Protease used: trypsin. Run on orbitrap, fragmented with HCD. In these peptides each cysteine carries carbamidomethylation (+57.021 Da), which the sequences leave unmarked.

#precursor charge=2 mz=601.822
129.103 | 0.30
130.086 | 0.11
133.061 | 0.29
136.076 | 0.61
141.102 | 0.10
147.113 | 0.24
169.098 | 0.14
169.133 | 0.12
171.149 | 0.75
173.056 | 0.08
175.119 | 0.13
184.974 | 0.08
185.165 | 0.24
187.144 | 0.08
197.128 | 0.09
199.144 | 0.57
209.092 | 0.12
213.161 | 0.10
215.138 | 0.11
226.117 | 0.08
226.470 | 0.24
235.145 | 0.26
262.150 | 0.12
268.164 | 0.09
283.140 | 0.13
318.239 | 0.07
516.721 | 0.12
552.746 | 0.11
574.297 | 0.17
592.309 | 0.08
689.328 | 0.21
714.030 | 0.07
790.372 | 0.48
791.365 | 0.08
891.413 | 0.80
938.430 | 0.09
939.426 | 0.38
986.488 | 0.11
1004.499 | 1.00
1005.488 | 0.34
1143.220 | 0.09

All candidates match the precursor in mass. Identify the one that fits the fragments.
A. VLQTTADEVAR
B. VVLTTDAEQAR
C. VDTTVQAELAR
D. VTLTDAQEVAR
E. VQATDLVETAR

VVLTTDAEQAR, candidate B. Count of matched b and y ions: 2 for A, 7 for B, 1 for C, 1 for D and 1 for E.

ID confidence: near certain
Annotation: 1004.499 = y9, 891.413 = y8, 171.149 = a2, 199.144 = b2, 790.372 = y7, 185.165 = int VL-CO, 689.328 = y6, 574.297 = y5, 175.119 = y1, 986.488 = y9-H2O, 215.138 = int LT, 213.161 = int VL, 197.128 = int LT-H2O, 187.144 = int LT-CO